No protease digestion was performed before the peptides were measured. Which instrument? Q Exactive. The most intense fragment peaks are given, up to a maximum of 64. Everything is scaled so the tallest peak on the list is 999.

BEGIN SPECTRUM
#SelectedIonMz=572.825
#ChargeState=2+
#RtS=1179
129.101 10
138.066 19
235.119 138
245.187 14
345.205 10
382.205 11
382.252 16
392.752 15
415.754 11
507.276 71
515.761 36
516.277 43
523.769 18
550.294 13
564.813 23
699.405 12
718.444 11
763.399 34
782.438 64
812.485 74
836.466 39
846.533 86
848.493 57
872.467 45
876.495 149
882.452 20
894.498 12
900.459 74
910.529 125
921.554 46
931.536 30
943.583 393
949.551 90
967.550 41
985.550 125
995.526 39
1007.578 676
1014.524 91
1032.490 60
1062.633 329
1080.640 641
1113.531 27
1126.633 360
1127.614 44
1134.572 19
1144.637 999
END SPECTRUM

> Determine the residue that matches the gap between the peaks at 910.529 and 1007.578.
For a gap of 97.049, the match is proline (P), with residue mass 97.053.

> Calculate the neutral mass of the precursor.
1143.635 Da, from (m/z − 1.00728) × 2.

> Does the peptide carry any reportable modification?
Yes. Modification entry: oxidation on M6.

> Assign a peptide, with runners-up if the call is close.
HPKRPM(ox)HIL
Match confidence: 0.99

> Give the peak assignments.
245.187 y2, 382.252 y3, 782.438 y6, 910.529 y7, 1007.578 y8, 235.119 b2, 763.399 b6, 382.205 b6 2+, 900.459 b7, 507.276 b8 2+, 846.533 y7-CH4SO, 943.583 y8-CH4SO, 345.205 b3-H2O, 699.405 b6-CH4SO, 836.466 b7-CH4SO, 882.452 b7-H2O, 949.551 b8-CH4SO, 995.526 b8-H2O, 872.467 a7, 1144.637 parent

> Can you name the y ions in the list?
y2, y3, y6, y7 and y8.

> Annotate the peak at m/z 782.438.
m/z 782.438 is labelled y6, which refers to the last 6 residues (RPMHIL), charge 1+.

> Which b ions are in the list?
b2, b6, b7 and b8.

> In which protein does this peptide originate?
U3 small nucleolar RNA-associated protein 4 homolog (UTP4, Q969X6), residues 589 to 597.